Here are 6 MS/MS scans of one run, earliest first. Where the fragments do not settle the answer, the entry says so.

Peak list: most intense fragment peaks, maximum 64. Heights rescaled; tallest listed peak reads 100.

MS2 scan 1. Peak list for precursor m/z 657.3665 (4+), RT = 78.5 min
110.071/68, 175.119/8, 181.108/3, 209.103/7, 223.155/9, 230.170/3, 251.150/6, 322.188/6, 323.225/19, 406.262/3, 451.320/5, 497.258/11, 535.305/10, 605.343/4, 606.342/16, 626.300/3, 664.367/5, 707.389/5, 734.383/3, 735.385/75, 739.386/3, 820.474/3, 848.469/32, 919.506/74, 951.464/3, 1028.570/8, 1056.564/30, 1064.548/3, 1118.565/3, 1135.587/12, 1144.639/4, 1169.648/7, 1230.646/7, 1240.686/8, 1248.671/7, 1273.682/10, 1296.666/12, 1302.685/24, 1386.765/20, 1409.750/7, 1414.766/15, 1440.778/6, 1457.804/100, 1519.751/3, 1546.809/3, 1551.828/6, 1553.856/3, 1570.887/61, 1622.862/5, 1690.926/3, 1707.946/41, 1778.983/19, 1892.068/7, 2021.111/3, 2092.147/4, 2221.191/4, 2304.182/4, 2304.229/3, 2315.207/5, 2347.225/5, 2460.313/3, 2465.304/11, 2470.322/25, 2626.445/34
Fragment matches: none made
What it could be: no peptide assigned

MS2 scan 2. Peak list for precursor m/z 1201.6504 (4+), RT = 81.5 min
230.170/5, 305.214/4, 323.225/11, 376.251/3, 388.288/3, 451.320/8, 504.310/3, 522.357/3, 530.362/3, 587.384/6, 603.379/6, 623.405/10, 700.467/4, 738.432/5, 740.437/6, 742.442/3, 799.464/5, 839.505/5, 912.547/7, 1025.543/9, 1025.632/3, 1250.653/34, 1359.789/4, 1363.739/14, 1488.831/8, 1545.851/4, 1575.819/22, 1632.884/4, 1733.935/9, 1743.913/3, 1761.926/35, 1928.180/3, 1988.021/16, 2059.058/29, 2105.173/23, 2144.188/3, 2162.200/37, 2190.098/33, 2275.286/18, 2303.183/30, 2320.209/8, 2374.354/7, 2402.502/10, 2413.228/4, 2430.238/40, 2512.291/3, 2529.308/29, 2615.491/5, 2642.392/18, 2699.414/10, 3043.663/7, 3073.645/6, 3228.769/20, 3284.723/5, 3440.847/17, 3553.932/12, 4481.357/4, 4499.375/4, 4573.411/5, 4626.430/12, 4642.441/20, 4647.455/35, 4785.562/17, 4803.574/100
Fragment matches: 305.214 cleaved tag | 451.320 y(1) | 522.357 y(2) | 587.384 int GPK(tmtpro) | 623.405 y(3) | 700.467 int LGPK(tmtpro) | 738.432 y(4) | 742.442 int PK(tmtpro)PD | 1025.543 y(7) | 1250.653 y(9) | 1363.739 y(10) | 1575.819 y(12) | 2105.173 y(14) | 2144.188 y(15)-18 | 2162.200 y(15) | 2275.286 y(16) | 2374.354 y(17) | 2615.491 y(19) | 3043.663 y(23)
What it could be:
#1 (tmtpro)-SGRAQVHVSEEGSEPEAMLQVLGPK(tmtpro)PDLPQGTEDTAK(tmtpro) selected as M+3 (0.85)
Chemical formula: C188[13C]21H342N50[15N]6O69S
Theoretical neutral mass: 4799.5221 Da
Matched intensity: 27%
Cleavages seen: 14 of 36
Protein: Gelsolin (Gsn, Q68FP1)

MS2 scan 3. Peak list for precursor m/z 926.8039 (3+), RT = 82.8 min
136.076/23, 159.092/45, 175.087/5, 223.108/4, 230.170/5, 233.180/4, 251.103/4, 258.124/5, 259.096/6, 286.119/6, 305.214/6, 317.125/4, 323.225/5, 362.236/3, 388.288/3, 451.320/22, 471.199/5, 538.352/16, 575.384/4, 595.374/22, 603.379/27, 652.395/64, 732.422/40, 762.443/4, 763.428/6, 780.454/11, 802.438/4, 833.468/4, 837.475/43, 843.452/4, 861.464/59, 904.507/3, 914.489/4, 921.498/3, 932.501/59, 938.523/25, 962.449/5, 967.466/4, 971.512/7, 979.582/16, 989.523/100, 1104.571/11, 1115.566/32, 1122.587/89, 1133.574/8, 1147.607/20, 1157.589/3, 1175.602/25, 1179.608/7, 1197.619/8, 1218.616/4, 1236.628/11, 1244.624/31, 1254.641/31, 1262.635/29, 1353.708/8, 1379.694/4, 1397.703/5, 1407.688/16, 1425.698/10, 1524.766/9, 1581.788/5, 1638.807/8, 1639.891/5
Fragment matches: 136.076 Imm-Y | 159.092 Imm-W | 223.108 int SY-28 | 251.103 int SY | 305.214 cleaved tag | 317.125 int GGW(ox) | 362.236 b(1) | 451.320 y(1) | 538.352 y(2) | 575.384 a(3) | 595.374 y(3) | 603.379 b(3) | 652.395 y(4) | 732.422 b(4) | 762.443 y(5)-18 | 763.428 y(5)-17 | 780.454 y(5) | 833.468 a(5) | 837.475 y(6) | 843.452 b(5)-18 | 861.464 b(5) | 904.507 a(6) | 914.489 b(6)-18 | 921.498 y(7)-17 | 932.501 b(6) | 938.523 y(7) | 971.512 b(7)-18 | 989.523 b(7) | 1122.587 y(8)-18 | 1147.607 a(8) | 1157.589 b(8)-18 | 1175.602 b(8) | 1179.608 y(9)-18 | 1197.619 y(9) | 1236.628 y(10)-18 | 1244.624 b(9)-18 | 1254.641 y(10) | 1262.635 b(9) | 1353.708 y(11) | 1397.703 a(10) | 1407.688 b(10)-18 | 1425.698 b(10) | 1524.766 b(11) | 1581.788 b(12) | 1638.807 b(13)
What it could be:
#1 (tmtpro)-GQIEEAGWSYVGGW(ox)TGQGGSK(tmtpro) (0.90)
Chemical formula: C111[13C]14H186N28[15N]4O39
Theoretical neutral mass: 2777.3906 Da
Matched intensity: 87%
Cleavages seen: 19 of 20
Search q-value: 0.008
Protein: ATP-dependent 6-phosphofructokinase, muscle type (Pfkm, P47858)

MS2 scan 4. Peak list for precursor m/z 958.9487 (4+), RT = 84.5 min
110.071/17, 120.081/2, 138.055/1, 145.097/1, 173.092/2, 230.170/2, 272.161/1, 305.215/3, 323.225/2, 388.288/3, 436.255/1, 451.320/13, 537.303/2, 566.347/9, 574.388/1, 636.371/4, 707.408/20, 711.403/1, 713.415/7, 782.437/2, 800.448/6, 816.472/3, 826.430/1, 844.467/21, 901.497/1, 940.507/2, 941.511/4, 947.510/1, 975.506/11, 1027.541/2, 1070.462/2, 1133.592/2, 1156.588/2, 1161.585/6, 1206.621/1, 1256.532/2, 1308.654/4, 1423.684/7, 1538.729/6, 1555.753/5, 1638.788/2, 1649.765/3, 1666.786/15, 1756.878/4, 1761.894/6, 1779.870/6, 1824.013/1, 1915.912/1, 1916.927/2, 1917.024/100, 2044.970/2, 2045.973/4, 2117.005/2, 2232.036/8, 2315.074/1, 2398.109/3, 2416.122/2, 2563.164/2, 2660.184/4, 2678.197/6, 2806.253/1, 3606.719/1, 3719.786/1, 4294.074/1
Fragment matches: none made
What it could be: no peptide assigned

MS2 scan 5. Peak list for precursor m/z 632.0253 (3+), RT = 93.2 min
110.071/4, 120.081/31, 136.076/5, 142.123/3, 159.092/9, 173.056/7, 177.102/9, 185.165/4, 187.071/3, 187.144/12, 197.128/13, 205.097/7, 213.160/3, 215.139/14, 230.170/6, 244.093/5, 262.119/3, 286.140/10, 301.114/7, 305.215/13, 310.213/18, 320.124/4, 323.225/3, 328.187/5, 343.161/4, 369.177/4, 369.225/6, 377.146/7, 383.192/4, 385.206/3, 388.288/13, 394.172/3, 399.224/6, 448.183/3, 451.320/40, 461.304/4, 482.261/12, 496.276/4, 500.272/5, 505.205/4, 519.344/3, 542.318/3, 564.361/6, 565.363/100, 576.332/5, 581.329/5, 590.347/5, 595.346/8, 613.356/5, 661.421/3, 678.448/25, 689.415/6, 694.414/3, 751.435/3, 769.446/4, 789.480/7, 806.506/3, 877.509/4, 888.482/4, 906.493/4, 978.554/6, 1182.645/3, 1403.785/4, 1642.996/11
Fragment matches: 120.081 Imm-F | 173.056 int GD | 177.102 int GF-28 | 185.165 int IV-28 | 187.071 int DA | 187.144 a(2) | 197.128 b(2)-18 | 205.097 int GF | 213.160 int IV | 215.139 b(2) | 244.093 int DQ | 262.119 int GFG | 286.140 int VDA | 301.114 int GDQ | 305.215 cleaved tag | 310.213 b(3)-18 | 320.124 int FGD | 328.187 int IVD | 343.161 int DAVG | 377.146 int GFGD | 385.206 int VDAV | 399.224 int IVDA | 448.183 int FGDQ | 451.320 y(1) | 542.318 b(5) | 565.363 y(2) | 595.346 b(6)-18 | 613.356 b(6) | 661.421 y(3)-17 | 678.448 y(3) | 694.414 b(7)-18 | 751.435 b(8)-18 | 769.446 b(8) | 789.480 y(4)-17 | 806.506 y(4) | 978.554 y(6) | 1182.645 y(8)
What it could be:
#1 LTIVDAVGFGDQINK(tmtpro) (0.99)
Chemical formula: C79[13C]7H141N19[15N]2O26
Theoretical neutral mass: 1893.0532 Da
Matched intensity: 74%
Cleavages seen: 10 of 14
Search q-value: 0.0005
Protein: Septin-8 (Septin8, B0BNF1)

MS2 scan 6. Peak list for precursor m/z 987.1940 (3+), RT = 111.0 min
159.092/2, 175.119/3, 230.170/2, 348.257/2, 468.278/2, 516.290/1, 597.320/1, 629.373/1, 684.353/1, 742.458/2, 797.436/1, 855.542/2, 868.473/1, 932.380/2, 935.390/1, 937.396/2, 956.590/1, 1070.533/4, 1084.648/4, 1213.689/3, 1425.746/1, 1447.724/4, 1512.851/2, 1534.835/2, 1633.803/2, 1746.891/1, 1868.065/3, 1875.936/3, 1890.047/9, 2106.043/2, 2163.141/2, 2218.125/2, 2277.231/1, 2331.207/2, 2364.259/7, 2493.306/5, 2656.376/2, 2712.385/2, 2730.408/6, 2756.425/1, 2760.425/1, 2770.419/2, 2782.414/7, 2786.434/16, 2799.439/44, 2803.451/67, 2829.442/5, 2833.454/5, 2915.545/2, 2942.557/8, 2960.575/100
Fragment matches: 159.092 Imm-W | 175.119 y(1) | 468.278 b(1) | 516.290 y(4) | 597.320 b(2) | 629.373 y(5) | 684.353 b(3) | 742.458 y(6) | 797.436 b(4) | 855.542 y(7) | 868.473 b(5) | 956.590 y(8) | 1070.533 b(7) | 1084.648 y(9) | 1213.689 y(10) | 1447.724 b(10) | 1512.851 y(12) | 1633.803 b(11) | 1746.891 b(12) | 1875.936 b(13) | 1890.047 y(15) | 2163.141 y(18) | 2218.125 b(16) | 2331.207 b(17)
What it could be:
#1 (tmtpro)-YESLASDLLEWIEQTIIILNNR + a sodium ion in place of a proton (+21.982 Da) (site open) (0.90)
Protein: Spectrin beta chain (Sptbn1, A6JQC5)

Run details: Organism of origin: Rattus norvegicus. Sample details: material: hippocampus; time: young adult (8 weeks old at start); tmt mix: ethanol gavage and water gavage rats; fraction: 1. The proteins were cleaved with trypsin. The measurements were made on Q Exactive HF.